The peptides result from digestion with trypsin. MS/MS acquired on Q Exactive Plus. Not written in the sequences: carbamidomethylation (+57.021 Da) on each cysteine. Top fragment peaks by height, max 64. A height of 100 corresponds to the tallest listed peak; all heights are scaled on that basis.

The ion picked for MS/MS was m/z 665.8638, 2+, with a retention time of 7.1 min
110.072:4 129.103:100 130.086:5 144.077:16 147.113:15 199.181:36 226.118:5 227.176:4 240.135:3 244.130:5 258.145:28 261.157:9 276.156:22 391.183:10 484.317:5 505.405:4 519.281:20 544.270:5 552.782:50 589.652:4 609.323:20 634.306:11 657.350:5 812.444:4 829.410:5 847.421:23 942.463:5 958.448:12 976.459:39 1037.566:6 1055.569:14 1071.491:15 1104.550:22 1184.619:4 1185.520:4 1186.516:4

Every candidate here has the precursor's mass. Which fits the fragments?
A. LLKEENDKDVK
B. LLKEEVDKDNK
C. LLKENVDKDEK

The answer is LLKENVDKDEK, option C.

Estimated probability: 0.99
Ions assigned:
129.103 → y1-H2O+
130.086 → y1-NH3+
147.113 → y1+
199.181 → a2+
227.176 → b2+
244.130 → int. DK
258.145 → y2-H2O+
276.156 → y2+
391.183 → y3+
484.317 → b4+
519.281 → y4+
544.270 → y9-NH3++
552.782 → y9++
609.323 → y10++
634.306 → y5+
657.350 → precursor-NH3++
812.444 → b7+
829.410 → y7-H2O+
847.421 → y7+
958.448 → y8-H2O+
976.459 → y8+
1037.566 → b9-H2O+
1055.569 → b9+
1104.550 → y9+
1184.619 → b10+